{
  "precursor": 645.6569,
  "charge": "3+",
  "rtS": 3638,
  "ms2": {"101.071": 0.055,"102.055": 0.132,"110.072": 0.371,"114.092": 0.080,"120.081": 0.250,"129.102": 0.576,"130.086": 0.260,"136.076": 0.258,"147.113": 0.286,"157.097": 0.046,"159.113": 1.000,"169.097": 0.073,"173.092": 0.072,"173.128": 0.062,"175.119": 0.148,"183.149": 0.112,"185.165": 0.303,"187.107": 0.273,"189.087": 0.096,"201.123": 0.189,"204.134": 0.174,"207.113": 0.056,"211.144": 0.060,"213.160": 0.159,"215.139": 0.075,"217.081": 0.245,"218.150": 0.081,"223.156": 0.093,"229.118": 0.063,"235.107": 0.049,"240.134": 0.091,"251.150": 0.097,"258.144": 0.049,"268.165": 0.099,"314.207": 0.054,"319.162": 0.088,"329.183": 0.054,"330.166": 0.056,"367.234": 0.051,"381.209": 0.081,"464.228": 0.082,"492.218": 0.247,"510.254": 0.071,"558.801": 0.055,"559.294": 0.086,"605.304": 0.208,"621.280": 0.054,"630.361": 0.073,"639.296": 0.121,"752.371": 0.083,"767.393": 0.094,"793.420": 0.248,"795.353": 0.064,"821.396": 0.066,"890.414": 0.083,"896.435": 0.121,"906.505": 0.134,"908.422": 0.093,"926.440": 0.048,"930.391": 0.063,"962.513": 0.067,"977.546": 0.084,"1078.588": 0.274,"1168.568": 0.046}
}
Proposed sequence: N(-17.03)GTVHIFSSIEKEEYAK
Est. probability: 70%
Alternative assignments: none
Measured neutral mass: 1933.949 Da
Assignments: 102.055 = imm(E); 110.072 = imm(H); 120.081 = imm(F); 129.102 = y1-H2O; 130.086 = y1-NH3; 136.076 = imm(Y); 147.113 = y1; 201.123 = y2-NH3; 218.150 = y2; 240.134 = int(GTV-H2O); 258.144 = int(GTV); 330.166 = int(SIE); 381.209 = y3; 464.228 = a5; 492.218 = b5; 510.254 = y4; 605.304 = b6; 639.296 = y5; 752.371 = b7; 767.393 = y6; 821.396 = b8-H2O; 896.435 = y7; 908.422 = b9-H2O; 926.440 = b9; 1168.568 = b11

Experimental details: The sample material stems from Drosophila melanogaster. Proteolytic enzyme: trypsin. Fragmentation: HCD; instrument: Q Exactive.